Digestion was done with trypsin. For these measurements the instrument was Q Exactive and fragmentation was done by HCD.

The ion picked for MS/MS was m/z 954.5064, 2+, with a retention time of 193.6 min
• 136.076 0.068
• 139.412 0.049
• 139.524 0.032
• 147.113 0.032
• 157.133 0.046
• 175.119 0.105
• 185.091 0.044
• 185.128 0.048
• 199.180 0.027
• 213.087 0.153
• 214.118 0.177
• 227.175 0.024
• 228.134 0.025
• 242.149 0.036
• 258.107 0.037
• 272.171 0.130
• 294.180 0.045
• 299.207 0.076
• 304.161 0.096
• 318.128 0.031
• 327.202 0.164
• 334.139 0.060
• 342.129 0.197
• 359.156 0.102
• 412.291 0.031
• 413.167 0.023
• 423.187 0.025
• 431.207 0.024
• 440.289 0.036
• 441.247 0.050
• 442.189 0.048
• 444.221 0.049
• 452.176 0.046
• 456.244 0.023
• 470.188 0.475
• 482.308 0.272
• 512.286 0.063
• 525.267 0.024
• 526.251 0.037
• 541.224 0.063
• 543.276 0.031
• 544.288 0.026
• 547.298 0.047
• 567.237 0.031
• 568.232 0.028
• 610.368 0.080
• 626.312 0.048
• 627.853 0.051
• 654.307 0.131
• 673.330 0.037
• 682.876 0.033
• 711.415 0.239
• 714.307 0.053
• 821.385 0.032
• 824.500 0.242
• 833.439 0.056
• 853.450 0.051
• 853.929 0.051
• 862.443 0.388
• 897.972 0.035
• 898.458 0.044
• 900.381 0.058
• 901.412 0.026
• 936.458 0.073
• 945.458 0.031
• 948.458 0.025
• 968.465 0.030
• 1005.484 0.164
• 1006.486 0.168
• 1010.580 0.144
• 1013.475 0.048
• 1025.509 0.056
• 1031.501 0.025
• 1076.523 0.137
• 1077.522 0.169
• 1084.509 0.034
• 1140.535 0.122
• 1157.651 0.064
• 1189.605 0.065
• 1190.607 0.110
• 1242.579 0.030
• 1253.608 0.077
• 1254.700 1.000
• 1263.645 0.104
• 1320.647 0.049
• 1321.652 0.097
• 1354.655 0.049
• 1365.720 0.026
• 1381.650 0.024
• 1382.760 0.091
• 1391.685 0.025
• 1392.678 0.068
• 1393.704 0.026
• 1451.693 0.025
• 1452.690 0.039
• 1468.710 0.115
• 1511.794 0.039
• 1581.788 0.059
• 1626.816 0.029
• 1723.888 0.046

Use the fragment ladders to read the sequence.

With a charge of 2+, the precursor at m/z 954.5064 amounts to 1906.998 Da as a neutral molecule.

Stepping through the y ions from the C-terminus, beginning from water plus a proton (19.018):
y1 175.119: +156.101 = R
y2 272.171: +97.052 = P
y4 482.308: +210.137 = perhaps L/I + P (order unknown)
y5 610.368: +128.060 = Q
y6 711.415: +101.047 = T
y7 824.500: +113.085 = L/I
y8 1010.580: +186.080 = W
y9 1157.651: +147.071 = F
y10 1254.700: +97.049 = P
y11 1382.760: +128.060 = Q
y12 1511.794: +129.034 = E
y13 1626.816: +115.022 = D
y14 1723.888: +97.072 = P
The whole peptide (MH+) lies 184.12 above the last y ion, matching perhaps A + L/I (order unknown)

b ladder as read from the N-terminus, with a proton (1.007) as the base:
b2 185.128: +184.121 = perhaps A + L/I (order unknown)
b(n) 526.251: +341.123 = residues left unassigned
b(n) 654.307: +128.056 = Q
b(n) 1084.509: +430.202 = residues left unassigned

The steps fix <gap 184.121>PDEQPFWLTQ<gap 210.137>PR, where a mass stands for residues that they leave open. L = Leu or Ile.

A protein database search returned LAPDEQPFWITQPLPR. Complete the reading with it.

184.121 = LA (calculated 184.121)
210.137 = PL (calculated 210.137)
Calculated mass 1906.994 Da; observed 1906.998 Da.

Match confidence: 99%
Marked peaks:
y1	175.119
y2	272.171
y4	482.308
y5	610.368
y6	711.415
y7	824.500
y8	1010.580
y9	1157.651
y10	1254.700
y10 2+	627.853
y11	1382.760
y12	1511.794
y13	1626.816
y14	1723.888
y14 2+	862.443
b2	185.128
b5	526.251
b6	654.307
b9	1084.509
y11-NH3	1365.720
y11-H2O 2+	682.876
y14-NH3 2+	853.929
a2	157.133
a6	626.312
int(PD-CO)	185.091
int(PD)	213.087
int(EQ)	258.107
int(PDE)	342.129
int(APDE)	413.167
int(PFW)	431.207
int(PDEQ)	470.188
int(PFWI)	544.288
int(PDEQPF)	714.307
Probable co-eluting peptide: YSTYAMLAGDTSILDER/2 at m/z 953.44, with y2 304.161, y7 833.439, b8 901.412, y8 948.458, y9 1005.484, y10 1076.523, y11 1189.605, y12 1320.647, y13 1391.685